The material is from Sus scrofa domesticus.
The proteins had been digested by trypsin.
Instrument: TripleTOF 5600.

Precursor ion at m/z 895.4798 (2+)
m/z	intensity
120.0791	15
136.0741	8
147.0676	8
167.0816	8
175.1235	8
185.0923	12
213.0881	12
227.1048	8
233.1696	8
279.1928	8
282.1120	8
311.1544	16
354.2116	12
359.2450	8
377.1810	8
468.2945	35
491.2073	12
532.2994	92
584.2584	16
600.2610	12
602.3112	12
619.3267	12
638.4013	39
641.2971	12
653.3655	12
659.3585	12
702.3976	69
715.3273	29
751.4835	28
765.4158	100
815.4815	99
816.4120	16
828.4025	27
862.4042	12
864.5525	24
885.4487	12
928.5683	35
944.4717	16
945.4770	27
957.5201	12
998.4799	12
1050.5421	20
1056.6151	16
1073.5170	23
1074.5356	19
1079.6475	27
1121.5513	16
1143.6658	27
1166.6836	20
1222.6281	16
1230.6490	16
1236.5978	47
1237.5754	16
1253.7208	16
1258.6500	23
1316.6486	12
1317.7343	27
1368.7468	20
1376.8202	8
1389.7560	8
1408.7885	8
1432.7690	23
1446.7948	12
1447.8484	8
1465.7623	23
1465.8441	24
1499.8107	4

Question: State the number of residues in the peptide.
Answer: Residues: 16.

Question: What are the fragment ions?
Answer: y1 (175.1235) | y4 (532.2994) | y6 (702.3976) | y7 (815.4815) | y8 (928.5683) | y9 (1056.6151) | y10 (1143.6658) | y12 (1317.7343) | y12^2 (659.3585) | y13 (1432.7690) | y14^2 (765.4158) | b8 (862.4042) | b12 (1258.6500) | y4-CH4SO (468.2945) | y6-CH4SO (638.4013) | y7-CH4SO (751.4835) | y12-CH4SO (1253.7208) | a2 (233.1696) | imm F (120.0791)

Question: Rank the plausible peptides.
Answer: FLPDSSSQILGLPLM[Oxidation]R - 99%

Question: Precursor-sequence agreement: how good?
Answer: m/z (calc) = 895.4795; error = +0.4 ppm.

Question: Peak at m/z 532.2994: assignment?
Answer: The peak at m/z 532.2994 belongs to y4, i.e. the last 4 residues (PLMR), charge 1+.